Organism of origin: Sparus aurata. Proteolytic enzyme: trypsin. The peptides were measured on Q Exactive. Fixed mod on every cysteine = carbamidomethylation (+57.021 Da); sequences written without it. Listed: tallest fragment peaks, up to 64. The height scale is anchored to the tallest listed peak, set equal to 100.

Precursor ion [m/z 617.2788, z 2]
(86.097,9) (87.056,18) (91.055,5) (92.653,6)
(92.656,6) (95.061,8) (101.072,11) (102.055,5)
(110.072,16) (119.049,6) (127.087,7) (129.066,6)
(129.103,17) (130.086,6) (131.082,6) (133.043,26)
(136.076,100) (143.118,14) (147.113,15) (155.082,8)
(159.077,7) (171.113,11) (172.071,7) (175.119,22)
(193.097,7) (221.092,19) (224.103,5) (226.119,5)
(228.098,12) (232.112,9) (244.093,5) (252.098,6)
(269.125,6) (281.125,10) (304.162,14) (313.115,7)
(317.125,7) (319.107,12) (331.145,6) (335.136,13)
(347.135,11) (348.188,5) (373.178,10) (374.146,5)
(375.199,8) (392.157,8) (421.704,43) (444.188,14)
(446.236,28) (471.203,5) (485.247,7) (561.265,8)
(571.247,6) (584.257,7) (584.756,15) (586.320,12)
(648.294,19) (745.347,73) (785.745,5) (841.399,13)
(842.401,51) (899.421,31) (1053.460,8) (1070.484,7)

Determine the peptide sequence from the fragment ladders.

With m/z 617.2788 and charge 2+, the precursor has a neutral mass of 1232.543 Da.

From the C-terminus, the y series, with water plus one proton (19.018) as its origin:
y1 175.119: +156.101 = R
y2 304.162: +129.043 = E
y3 375.199: +71.037 = A
y4 446.236: +71.037 = A
y5 561.265: +115.029 = D
y6 648.294: +87.029 = S
y7 745.347: +97.053 = P
y8 842.401: +97.054 = P
y9 899.421: +57.020 = G
y11 1070.484: +171.063 = a gap consistent with G + N
From the last y ion to the intact peptide (MH+): 163.07 = Y

b series, read from the N-terminus, starting from a proton (1.007):
b2 221.092: +220.085 = a gap consistent with G + Y
b3 335.136: +114.044 = N
b4 392.157: +57.021 = G

b 221.092 plus y 1070.484 differs from the neutral mass plus two protons by 57.02 = G

With a calculated mass of 1232.542 Da, YGNGPPSDAAER is the matched peptide.

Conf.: 99%
Ions assigned: 175.119: y1 +R; 304.162: y2 +E; 375.199: y3 +A; 446.236: y4 +A; 561.265: y5 +D; 648.294: y6 +S; 745.347: y7 +P; 373.178: y7++; 842.401: y8 +P; 421.704: y8++; 899.421: y9 +G; 1070.484: y11 +GN; 221.092: b2 +YG; 335.136: b3 +N; 392.157: b4 +G; 1053.460: y11-NH3; 317.125: b3-H2O; 374.146: b4-H2O; 471.203: b5-H2O; 193.097: a2; 127.087: int. GP-CO; 155.082: int. GP; 172.071: int. GN; 269.125: int. NGP; 87.056: immonium N; 102.055: immonium E; 136.076: immonium Y